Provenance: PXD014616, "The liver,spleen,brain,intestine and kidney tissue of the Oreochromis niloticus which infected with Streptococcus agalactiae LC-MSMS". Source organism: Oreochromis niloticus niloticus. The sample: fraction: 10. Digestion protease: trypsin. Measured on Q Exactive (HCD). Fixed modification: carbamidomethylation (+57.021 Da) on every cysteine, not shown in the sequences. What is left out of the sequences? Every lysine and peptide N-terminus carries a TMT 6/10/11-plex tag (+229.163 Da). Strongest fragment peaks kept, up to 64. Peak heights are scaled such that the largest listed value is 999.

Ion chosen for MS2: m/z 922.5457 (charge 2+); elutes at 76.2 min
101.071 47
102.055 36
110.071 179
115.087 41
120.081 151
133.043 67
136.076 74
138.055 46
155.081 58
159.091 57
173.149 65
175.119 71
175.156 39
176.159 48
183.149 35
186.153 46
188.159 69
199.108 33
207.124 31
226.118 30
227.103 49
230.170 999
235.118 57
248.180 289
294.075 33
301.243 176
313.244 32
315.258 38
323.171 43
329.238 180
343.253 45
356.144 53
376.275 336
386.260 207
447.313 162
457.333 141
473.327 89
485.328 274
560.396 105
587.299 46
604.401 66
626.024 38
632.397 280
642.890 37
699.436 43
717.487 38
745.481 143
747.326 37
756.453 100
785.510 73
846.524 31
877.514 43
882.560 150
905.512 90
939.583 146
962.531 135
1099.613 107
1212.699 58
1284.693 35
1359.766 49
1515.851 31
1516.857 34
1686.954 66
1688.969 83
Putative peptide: VGVFLCGPPQLAK (confidence 99%)
Modified residues: only the fixed ones; Elemental formula: C80[13C]8H144N18[15N]2O20S; Theoretical neutral mass: 1843.0796 Da; Share of listed intensity explained: 69%; Cleavages seen: 11 of 12
Interpreted peaks: immonium Q 101.071; immonium F 120.081; immonium C(cam) 133.043; internal GP 155.081; internal PQ 226.118; tag ion 230.170; a1 301.243; internal PPQ 323.171; b1 329.238; y1 376.275; b2 386.260; y2 447.313; a3 457.333; b3 485.328; y3 560.396; a4 604.401; b4 632.397; a5 717.487; b5 745.481; y5 785.510; a6 877.514; y6 882.560; b6 905.512; y7 939.583; b7 962.531; y8 1099.613; y9 1212.699; b10 1284.693; y10 1359.766; y12 1515.851; y12 iso1 1516.857